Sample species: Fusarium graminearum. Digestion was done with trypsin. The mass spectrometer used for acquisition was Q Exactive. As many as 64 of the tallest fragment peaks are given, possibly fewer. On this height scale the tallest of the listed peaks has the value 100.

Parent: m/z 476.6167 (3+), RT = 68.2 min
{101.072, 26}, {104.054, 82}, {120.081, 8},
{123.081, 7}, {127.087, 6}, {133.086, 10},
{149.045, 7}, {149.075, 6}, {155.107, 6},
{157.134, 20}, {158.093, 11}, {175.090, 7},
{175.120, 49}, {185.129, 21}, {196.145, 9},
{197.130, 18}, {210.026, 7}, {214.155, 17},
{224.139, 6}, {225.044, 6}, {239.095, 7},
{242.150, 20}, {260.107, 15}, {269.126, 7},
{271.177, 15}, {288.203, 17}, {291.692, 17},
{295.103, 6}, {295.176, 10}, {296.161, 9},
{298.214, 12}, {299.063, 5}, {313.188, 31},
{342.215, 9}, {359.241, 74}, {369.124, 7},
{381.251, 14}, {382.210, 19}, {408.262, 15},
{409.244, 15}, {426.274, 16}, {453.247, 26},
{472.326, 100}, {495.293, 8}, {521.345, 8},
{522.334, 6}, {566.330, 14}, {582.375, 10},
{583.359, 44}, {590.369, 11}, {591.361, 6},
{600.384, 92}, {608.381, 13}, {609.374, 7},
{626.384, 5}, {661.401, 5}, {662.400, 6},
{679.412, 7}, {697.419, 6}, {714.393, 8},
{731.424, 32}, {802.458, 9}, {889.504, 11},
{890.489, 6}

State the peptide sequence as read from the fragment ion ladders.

For the precursor at m/z 476.6167 in charge state 3+, the neutral mass is 1426.828 Da.

y ions: C-terminus first, starting mass water plus a proton (19.018):
y1 175.120: +156.102 = R
y2 288.203: +113.083 = L/I
y3 359.241: +71.038 = A
y4 472.326: +113.085 = L/I
y5 600.384: +128.058 = Q
y6 731.424: +131.040 = M
y7 802.458: +71.034 = A
y8 889.504: +87.046 = S
Last y ion to whole peptide (MH+): 538.33 = residues not identified by this step

Reading the b ions from the N-terminus, with a proton (1.007) as the start:
b2 242.150: +241.143 = a mass that would fit L/I + Q
b3 313.188: +71.038 = A
b4 426.274: +113.086 = L/I
b6 626.384: +200.110 = a mass that would fit L/I + S, or T + V
b7 697.419: +71.035 = A

Given the precursor mass, the b ion at 426.274 and the y ion at 889.504 break bonds that are 113.06 apart: L/I

That gives {241.143}ALLSAMQLALR; these steps do not settle the rest. Any L could be I.

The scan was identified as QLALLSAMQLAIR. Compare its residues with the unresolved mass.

The gap of 241.143 is QL, calculated 241.143.
Calculated mass 1426.833 Da; observed 1426.828 Da.

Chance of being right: 99%
Peak labels: 472.326 y4, 600.384 y5, 104.054 M immonium, 359.241 y3, 175.120 y1, 583.359 y5-NH3, 731.424 y6, 313.188 b3, 101.072 a1, 185.129 LA internal, 157.134 LA-CO internal, 242.150 b2, 214.155 a2, 288.203 y2, 426.274 b4, 408.262 b4-H2O, 271.177 y2-NH3, 260.107 MQ internal, 409.244 b4-NH3, 608.381 b6-H2O, 298.214 LAL internal, 889.504 y8, 158.093 y1-NH3, 295.176 b3-H2O, 802.458 y7, 342.215 y3-NH3, 296.161 b3-NH3, 521.345 b5-H2O, 714.393 y6-NH3, 679.412 b7-H2O, 697.419 b7, 224.139 b2-H2O, 522.334 b5-NH3, 626.384 b6